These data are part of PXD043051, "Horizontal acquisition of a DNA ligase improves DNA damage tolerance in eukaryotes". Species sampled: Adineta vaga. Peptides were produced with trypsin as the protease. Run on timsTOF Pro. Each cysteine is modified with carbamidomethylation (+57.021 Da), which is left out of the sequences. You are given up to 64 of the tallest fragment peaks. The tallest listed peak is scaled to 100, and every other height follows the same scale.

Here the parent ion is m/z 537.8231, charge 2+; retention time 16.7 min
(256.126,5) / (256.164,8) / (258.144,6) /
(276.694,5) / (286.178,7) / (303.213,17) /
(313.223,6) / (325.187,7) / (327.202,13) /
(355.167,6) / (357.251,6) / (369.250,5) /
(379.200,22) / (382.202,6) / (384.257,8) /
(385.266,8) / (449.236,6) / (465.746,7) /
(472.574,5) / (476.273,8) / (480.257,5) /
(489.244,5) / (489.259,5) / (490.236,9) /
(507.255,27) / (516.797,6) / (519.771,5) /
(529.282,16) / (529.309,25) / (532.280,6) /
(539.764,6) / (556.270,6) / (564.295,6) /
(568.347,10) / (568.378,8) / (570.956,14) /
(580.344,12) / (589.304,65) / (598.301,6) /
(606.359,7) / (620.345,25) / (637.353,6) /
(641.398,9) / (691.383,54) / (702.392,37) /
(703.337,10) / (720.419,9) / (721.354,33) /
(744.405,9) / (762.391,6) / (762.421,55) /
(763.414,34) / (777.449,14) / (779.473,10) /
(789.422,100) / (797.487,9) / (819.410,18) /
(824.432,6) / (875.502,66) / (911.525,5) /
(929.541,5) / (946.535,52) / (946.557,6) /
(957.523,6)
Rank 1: KALAAIQTMK
Confidence: 0.99
Competing matches: none in contention
Molecular formula: C47H87N13O13S; Theoretical neutral mass: 1073.6267 Da; Explained intensity: 42%; Cleavages seen: 8 of 9; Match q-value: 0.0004; Neutral mass: 1073.632 Da; Stretches of unproven order: M9-K10
Interpreted peaks:
(256.126,5) [unknown] / (256.164,8) [internal-ALA] / (258.144,6) [unknown] /
(276.694,5) [unknown] / (286.178,7) [unknown] / (303.213,17) [unknown] /
(313.223,6) [b3] / (325.187,7) [unknown] / (327.202,13) [internal-ALAA] /
(355.167,6) [unknown] / (357.251,6) [unknown] / (369.250,5) [internal-LAAI] /
(379.200,22) [y3] / (382.202,6) [unknown] / (384.257,8) [b4] /
(385.266,8) [unknown] / (449.236,6) [unknown] / (465.746,7) [unknown] /
(472.574,5) [unknown] / (476.273,8) [unknown] / (480.257,5) [unknown] /
(489.244,5) [y4-H2O] / (489.259,5) [unknown] / (490.236,9) [y4-NH3] /
(507.255,27) [y4] / (516.797,6) [unknown] / (519.771,5) [unknown] /
(529.282,16) [unknown] / (529.309,25) [prec-NH3²⁺] / (532.280,6) [unknown] /
(539.764,6) [unknown] / (556.270,6) [unknown] / (564.295,6) [unknown] /
(568.347,10) [unknown] / (568.378,8) [b6] / (570.956,14) [unknown] /
(580.344,12) [unknown] / (589.304,65) [unknown] / (598.301,6) [unknown] /
(606.359,7) [unknown] / (620.345,25) [y5] / (637.353,6) [unknown] /
(641.398,9) [unknown] / (691.383,54) [y6] / (702.392,37) [unknown] /
(703.337,10) [unknown] / (720.419,9) [unknown] / (721.354,33) [unknown] /
(744.405,9) [y7-H2O] / (762.391,6) [unknown] / (762.421,55) [y7] /
(763.414,34) [unknown] / (777.449,14) [unknown] / (779.473,10) [b8-H2O] /
(789.422,100) [unknown] / (797.487,9) [b8] / (819.410,18) [unknown] /
(824.432,6) [unknown] / (875.502,66) [y8] / (911.525,5) [unknown] /
(929.541,5) [unknown] / (946.535,52) [y9] / (946.557,6) [unknown] /
(957.523,6) [unknown]